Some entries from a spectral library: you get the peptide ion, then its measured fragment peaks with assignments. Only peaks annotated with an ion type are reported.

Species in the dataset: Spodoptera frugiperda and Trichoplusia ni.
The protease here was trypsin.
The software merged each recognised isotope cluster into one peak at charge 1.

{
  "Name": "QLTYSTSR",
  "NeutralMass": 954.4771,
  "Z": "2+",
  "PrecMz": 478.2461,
  "msms": [[136.08, 21, "imm Y"], [158.09, 2, "y1-NH3"], [175.12, 9, "y1"], [214.15, 19, "a2"], [224.14, 12, "b2-H2O"], [225.12, 5, "b2-NH3"], [237.12, 14, "int TY-CO"], [242.15, 5, "b2"], [245.12, 3, "y2-NH3"], [262.15, 4, "y2"], [265.12, 2, "int TY"], [325.19, 2, "b3-H2O"], [326.17, 7, "b3-NH3"], [346.17, 2, "y3-NH3"], [363.20, 12, "y3"], [433.20, 4, "y4-NH3"], [450.23, 69, "y4"], [595.29, 4, "y5-H2O"], [613.30, 46, "y5"], [696.34, 4, "y6-H2O"], [714.34, 100, "y6"], [827.43, 9, "y7"]]
}
Certainty: confident

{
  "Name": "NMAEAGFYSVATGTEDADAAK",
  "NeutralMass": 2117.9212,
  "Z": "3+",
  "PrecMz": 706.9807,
  "msms": [[129.10, 20, "y1-H2O"], [136.08, 56, "imm Y"], [147.11, 21, "y1"], [218.10, 55, "a2"], [246.09, 73, "b2"], [289.19, 21, "y3"], [317.13, 18, "b3"], [719.32, 22, "y7"], [721.31, 19, "b7"], [820.37, 44, "y8"], [877.39, 100, "y9"], [953.40, 24, "b9-H2O"], [960.43, 21, "y10-H2O"], [971.40, 16, "b9"], [978.45, 67, "y10"], [1031.46, 47, "y11-H2O"], [1049.49, 61, "y11"], [1217.57, 26, "y13-H2O"]]
}
Certainty: confident

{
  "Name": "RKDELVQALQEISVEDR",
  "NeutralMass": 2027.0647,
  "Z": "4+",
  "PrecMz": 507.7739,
  "msms": [[175.12, 22, "y1"], [290.15, 7, "y2"], [419.19, 9, "y3"], [462.26, 5, "b8-NH3^2"], [470.76, 16, "b8^2"], [518.26, 6, "y4"], [605.29, 100, "y5"], [718.37, 6, "y6"], [741.42, 8, "b6"], [940.52, 14, "b8"]]
}
Certainty: confident

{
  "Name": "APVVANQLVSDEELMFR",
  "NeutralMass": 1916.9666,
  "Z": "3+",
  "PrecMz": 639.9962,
  "msms": [[169.10, 3, "b2"], [175.12, 7, "y1"], [197.13, 2, "int PV"], [203.07, 5, "int SD"], [245.08, 2, "int DE"], [268.17, 4, "b3"], [296.20, 3, "int PVV"], [314.15, 3, "int ANQ"], [322.19, 9, "y2"], [332.11, 3, "int SDE"], [367.24, 9, "b4"], [427.23, 2, "int ANQL"], [438.27, 5, "b5"], [453.23, 15, "y3"], [481.28, 3, "int PVVAN"], [552.32, 8, "b6"], [566.31, 20, "y4"], [652.38, 3, "a7"], [663.35, 11, "b7-NH3"], [680.37, 52, "b7"], [695.36, 21, "y5"], [776.43, 5, "b8-NH3"], [793.46, 20, "b8"], [806.39, 5, "y6-H2O"], [824.40, 24, "y6"], [892.52, 5, "b9"], [939.43, 20, "y7"], [1008.44, 8, "y8-H2O"], [1026.46, 100, "y8"], [1125.53, 35, "y9"]]
}
Certainty: confident